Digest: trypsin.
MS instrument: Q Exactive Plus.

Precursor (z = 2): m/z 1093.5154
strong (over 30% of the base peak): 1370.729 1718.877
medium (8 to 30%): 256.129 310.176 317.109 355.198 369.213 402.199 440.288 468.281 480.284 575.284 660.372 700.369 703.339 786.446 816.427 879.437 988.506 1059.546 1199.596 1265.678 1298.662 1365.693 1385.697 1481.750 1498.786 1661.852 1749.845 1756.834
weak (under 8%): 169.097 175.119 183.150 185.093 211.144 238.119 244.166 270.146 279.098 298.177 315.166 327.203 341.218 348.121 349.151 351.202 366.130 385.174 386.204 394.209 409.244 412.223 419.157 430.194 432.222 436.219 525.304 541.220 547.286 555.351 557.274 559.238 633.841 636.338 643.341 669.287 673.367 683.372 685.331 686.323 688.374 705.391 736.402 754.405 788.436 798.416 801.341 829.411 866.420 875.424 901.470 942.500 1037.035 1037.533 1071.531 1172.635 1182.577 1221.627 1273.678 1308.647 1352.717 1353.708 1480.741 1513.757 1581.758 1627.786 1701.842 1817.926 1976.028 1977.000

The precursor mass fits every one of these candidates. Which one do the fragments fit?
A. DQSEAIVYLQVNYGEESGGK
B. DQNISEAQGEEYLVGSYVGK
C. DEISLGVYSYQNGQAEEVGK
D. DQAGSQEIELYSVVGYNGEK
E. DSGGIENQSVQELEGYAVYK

E. b and y ions matched: 0 for A, 0 for B, 0 for C, 0 for D and 18 for E.

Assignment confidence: confident, 99%
Assigned peaks:
  310.18 y2
  409.24 y3
  480.28 y4
  643.34 y5
  700.37 y6
  829.41 y7
  942.50 y8
  1071.53 y9
  1199.60 y10
  1298.66 y11
  1385.70 y12
  1513.76 y13
  1627.79 y14
  1756.83 y15
  317.11 b4
  430.19 b5
  559.24 b6
  801.34 b8
  1182.58 y10-NH3
  541.22 b6-H2O
  402.20 a5
  315.17 internal-QSV
Further peaks fit a co-eluting peptide: IPSAVGYQPTLASDLGALQER (2+, m/z 1093.57): y1 175.12, b2 211.14, b3 298.18, b4 369.21, y3 432.22, b5 468.28, b6 525.30, y6 673.37, y7 786.45, b8 816.43, y8 901.47, y9 988.51, y10 1059.55, y11 1172.64, y12 1273.68, y13 1370.73, y14 1498.79, y15 1661.85, y16 1718.88